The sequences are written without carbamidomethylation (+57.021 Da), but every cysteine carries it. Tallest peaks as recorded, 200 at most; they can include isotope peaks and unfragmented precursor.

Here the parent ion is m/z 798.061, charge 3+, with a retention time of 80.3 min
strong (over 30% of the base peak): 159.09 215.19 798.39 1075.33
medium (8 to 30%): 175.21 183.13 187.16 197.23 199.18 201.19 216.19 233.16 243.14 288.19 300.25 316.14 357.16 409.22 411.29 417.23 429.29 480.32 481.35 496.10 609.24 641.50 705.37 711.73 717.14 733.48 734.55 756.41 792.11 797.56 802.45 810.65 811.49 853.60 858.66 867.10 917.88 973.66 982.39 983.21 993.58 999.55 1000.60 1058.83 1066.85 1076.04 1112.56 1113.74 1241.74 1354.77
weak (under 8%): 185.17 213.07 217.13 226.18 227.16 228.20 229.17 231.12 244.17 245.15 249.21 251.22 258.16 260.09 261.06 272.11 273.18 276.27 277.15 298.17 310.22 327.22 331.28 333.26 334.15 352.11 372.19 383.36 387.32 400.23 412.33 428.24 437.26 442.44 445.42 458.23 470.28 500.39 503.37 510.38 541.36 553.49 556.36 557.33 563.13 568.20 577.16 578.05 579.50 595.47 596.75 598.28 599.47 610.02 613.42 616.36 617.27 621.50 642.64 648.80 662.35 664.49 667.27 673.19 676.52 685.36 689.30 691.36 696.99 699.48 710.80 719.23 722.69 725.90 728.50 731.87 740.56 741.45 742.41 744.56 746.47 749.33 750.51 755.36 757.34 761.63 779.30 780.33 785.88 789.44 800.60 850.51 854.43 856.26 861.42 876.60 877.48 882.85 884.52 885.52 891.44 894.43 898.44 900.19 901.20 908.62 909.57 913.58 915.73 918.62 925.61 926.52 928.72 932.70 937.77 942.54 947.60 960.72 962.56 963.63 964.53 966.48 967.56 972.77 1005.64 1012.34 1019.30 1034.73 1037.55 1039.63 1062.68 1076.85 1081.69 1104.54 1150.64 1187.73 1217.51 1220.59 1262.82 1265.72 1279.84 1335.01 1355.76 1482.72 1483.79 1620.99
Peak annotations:
y2	276.27
y3	333.26
y4	480.32
y5	609.24
y6	756.41
y7	884.52
y8	999.55
y9	1112.56
y10	1241.74
y10^2	621.50
y11	1354.77
y12	1483.79
y12^2	742.41
y15^2	917.88
y16^2	982.39
y17^2	1075.33
b2	243.14
b3	429.29
y2-H2O	258.16
b3-H2O	411.29
a2	215.19
parent-H2O^3	792.11
imm(W)	159.09
y6 13C	757.34
y8 13C	1000.60
y9 13C	1113.74
y11 13C	1355.76
Peptide call: ELWETLHQ[+0.9840]LEIDKFEFGEK
Confidence: strong
Not ruled out: ELWETLHQLEIDKFEFGEK at M+1 - very weak
Mods: deamidation on Q8; Molecular formula: C111H162N24O35; Explained intensity: 24%; Protein match: Troponin T, fast skeletal muscle (TNNT3, P45378); Residues: 213-231

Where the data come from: The biological material was derived from Homo sapiens. Digest: trypsin. Run on Orbitrap Fusion Lumos, fragmented with HCD. Expect fragment mass errors of up to 0.5 m/z.